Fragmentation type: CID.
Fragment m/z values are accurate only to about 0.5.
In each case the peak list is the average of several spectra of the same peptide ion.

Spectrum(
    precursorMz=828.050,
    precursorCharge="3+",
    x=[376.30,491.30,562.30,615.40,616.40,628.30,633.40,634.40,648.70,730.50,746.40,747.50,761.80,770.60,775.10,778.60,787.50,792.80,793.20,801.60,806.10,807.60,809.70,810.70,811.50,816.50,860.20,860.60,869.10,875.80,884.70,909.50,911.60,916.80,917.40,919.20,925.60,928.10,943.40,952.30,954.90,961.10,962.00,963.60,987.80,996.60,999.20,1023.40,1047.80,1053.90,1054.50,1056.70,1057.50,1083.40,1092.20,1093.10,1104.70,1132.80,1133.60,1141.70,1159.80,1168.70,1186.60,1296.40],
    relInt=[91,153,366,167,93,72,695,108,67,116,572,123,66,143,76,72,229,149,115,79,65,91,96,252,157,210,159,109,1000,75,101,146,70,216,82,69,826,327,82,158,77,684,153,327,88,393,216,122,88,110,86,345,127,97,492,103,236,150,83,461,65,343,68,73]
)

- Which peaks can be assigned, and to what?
  y4+ 376.30; y5+ 491.30; y6+ 562.30; y7+ 633.40; y8+ 746.40; y9+ 909.50; y10+ 1023.40; y11+ 1186.60; y14++ 770.60; y16++ 884.70; y17++ 928.10; y18++ 963.60; y19++ 999.20; y20++ 1056.70; y21++ 1092.20; y22++ 1141.70; b7+ 628.30; b10+ 943.40; b13+ 1296.40; b13++ 648.70; b14++ 730.50; b15++ 787.50; b16++ 869.10; b17++ 925.60; b18++ 961.10; b19++ 996.60; b20++ 1053.90; b21++ 1104.70; b23++ 1168.70; y7-H2O+ 615.40; y17-H2O++ 919.20; b15-H2O++ 778.60; y7+ M+1 634.40; y8+ M+1 747.50

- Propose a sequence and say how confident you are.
  AEVADAASEVHSEYNYLAADTGAK [99%]

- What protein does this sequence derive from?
  Aconitase-ribosomal protein bL21m fusion protein (aco2, Q9P7D4), residues 319 to 342.

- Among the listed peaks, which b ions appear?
  b7, b10, b13, b14, b15, b16, b17, b18, b19, b20, b21 and b23.